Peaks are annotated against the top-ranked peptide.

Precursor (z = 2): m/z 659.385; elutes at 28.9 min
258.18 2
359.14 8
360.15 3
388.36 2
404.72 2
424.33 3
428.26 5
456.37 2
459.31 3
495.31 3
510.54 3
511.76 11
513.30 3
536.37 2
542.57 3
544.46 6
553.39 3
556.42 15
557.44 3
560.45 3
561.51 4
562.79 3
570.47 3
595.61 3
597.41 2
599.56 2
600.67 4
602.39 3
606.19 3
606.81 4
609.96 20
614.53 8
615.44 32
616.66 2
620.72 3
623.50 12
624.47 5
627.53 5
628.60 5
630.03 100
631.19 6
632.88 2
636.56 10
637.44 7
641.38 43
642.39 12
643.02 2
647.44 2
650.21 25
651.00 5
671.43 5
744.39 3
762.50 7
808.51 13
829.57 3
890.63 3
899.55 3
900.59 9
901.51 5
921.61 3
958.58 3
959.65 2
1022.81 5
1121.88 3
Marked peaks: 428.26 y4, 556.42 y5, 671.43 y6, 808.51 y7, 921.61 y8, 511.76 y9++, 609.96 y11++, 647.44 b6, 762.50 b7, 890.63 b8, 744.39 b7-H2O, 650.21 prec-H2O++, 557.44 y5 13C
Suggested sequence: VPVTIHDKPVGR
Confidence: 99%
Competing matches: none
Chemical formula: C59H100N18O16 | Theoretical neutral mass: 1316.7565 Da | Share of listed intensity explained: 24% | Bond coverage: 7 of 11 | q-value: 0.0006 | Protein: Uncharacterized protein (NWMN_2436, A0A0H3KAK9) | Protein positions: 70-81 | Precursor neutral mass: 1316.755 Da | Stretches of unproven order: P2-V3, P9-R12

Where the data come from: Sample from Staphylococcus aureus subsp. aureus str. Newman. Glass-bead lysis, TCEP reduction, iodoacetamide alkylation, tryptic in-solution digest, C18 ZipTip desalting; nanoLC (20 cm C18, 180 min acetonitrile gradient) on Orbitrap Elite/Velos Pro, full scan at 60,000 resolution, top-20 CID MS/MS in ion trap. The sample was digested using trypsin. Fragmentation was carried out by CID. Low-resolution MS/MS; allow 0.5 m/z on fragment masses.